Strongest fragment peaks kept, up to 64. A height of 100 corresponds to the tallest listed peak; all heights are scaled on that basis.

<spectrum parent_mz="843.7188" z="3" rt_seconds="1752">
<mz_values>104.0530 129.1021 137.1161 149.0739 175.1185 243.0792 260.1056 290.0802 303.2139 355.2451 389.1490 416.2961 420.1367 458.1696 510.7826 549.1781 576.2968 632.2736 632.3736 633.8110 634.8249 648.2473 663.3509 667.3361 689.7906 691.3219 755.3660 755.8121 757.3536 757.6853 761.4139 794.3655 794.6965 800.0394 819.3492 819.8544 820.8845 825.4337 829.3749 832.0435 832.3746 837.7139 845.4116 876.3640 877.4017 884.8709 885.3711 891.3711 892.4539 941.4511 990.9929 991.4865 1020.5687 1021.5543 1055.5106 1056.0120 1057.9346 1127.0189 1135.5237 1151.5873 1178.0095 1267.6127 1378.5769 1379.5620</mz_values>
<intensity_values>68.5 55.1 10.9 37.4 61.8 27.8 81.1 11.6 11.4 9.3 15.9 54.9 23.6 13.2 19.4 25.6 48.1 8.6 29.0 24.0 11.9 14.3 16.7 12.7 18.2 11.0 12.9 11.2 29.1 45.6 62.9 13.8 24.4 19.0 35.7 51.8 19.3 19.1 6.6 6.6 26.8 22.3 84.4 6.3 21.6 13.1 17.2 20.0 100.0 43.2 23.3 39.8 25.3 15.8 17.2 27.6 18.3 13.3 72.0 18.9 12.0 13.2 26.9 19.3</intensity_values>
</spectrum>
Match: MQC(+57.02)EVKDEKDDMKMETDIKR (confidence 99%)
Calculated monoisotopic mass: 2528.1379 Da
Mass error: -1.3 ppm
Ion assignments:
- 175.1185: y1
- 303.2139: y2
- 416.2961: y3
- 632.3736: y5
- 761.4139: y6
- 892.4539: y7
- 510.7826: y8^2+
- 1151.5873: y9
- 576.2968: y9^2+
- 633.8110: y10^2+
- 691.3219: y11^2+
- 755.3660: y12^2+
- 877.4017: y14^2+
- 941.4511: y15^2+
- 990.9929: y16^2+
- 1055.5106: y17^2+
- 1135.5237: y18^2+
- 757.3536: y18^3+
- 800.0394: y19^3+
- 260.1056: b2
- 420.1367: b3
- 549.1781: b4
- 648.2473: b5
- 891.3711: b7
- 632.2736: b10^2+
- 1378.5769: b11
- 689.7906: b11^2+
- 819.3492: b13^2+
- 884.8709: b14^2+
- 1178.0095: b19^2+
- 1127.0189: y18-NH3^2+
- 243.0792: b2-NH3
- 876.3640: b14-NH3^2+
- 837.7139: parent-H2O^3+
- 290.0802: internal C(+57.02)E
- 389.1490: internal C(+57.02)EV
- 104.0530: imm(M)
- 757.6853: y18^3+ isotope
- 819.8544: b13^2+ isotope
- 885.3711: b14^2+ isotope
- 991.4865: y16^2+ isotope
- 1056.0120: y17^2+ isotope

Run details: The biological source of the sample is Homo sapiens. Conditions of this sample: extract: whole proteome; method: triplex SILAC (light/medium/heavy), basic reversed-phase fractionation, Q Exactive; silac mix: light lenalidomide 1 uM, medium lenalidomide 10 uM, heavy DMSO; fraction: 09. Protein digestion was performed with trypsin. Note that fragmentation was by HCD.